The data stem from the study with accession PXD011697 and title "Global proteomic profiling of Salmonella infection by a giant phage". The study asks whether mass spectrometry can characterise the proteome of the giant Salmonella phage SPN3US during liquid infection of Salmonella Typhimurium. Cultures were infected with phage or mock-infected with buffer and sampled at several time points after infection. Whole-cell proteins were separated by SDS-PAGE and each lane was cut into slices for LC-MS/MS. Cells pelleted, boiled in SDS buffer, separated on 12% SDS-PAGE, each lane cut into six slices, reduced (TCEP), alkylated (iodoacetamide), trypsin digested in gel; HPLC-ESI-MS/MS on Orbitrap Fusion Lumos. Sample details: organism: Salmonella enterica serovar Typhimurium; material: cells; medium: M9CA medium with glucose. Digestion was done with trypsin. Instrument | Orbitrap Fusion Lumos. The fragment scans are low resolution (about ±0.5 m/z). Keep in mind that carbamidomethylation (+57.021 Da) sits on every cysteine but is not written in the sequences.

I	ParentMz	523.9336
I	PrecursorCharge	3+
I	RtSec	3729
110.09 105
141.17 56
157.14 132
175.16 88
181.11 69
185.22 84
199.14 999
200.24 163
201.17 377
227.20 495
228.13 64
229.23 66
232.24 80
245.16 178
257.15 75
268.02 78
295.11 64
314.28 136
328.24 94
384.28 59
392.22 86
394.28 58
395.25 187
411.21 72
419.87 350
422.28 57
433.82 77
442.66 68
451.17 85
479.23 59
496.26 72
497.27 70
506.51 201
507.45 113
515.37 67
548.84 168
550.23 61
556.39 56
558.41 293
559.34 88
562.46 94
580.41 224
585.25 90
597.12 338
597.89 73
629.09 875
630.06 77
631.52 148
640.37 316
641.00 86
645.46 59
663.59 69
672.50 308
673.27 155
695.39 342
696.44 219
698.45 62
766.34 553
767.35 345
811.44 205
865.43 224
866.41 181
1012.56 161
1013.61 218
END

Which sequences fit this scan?
ILSPM(ox)FVAHYYGR
Confidence: 0.99

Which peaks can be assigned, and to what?
110.09 -> imm. H, 157.14 -> y1-H2O, 175.16 -> y1, 199.14 -> a2, 227.20 -> b2, 232.24 -> y2, 314.28 -> b3, 395.25 -> y3, 411.21 -> b4, 419.87 -> y10+++, 558.41 -> b5 or y4, 580.41 -> y9++, 629.09 -> y10++, 672.50 -> y11++, 695.39 -> y5, 698.45 -> b12++, 766.34 -> y6, 767.35 -> y6 isotope, 865.43 -> y7, 1012.56 -> y8 or b9

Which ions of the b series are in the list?
b2, b3, b4 and b12.

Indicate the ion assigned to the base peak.
m/z 199.14: a2, the first 2 residues (IL), charge 1+, minus CO.

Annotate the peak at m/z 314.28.
m/z: 314.28 | Ion: b3 | Description: the first 3 residues (ILS), charge 1+

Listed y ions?
y1, y2, y3, y5, y6, y7, y9, y10 and y11.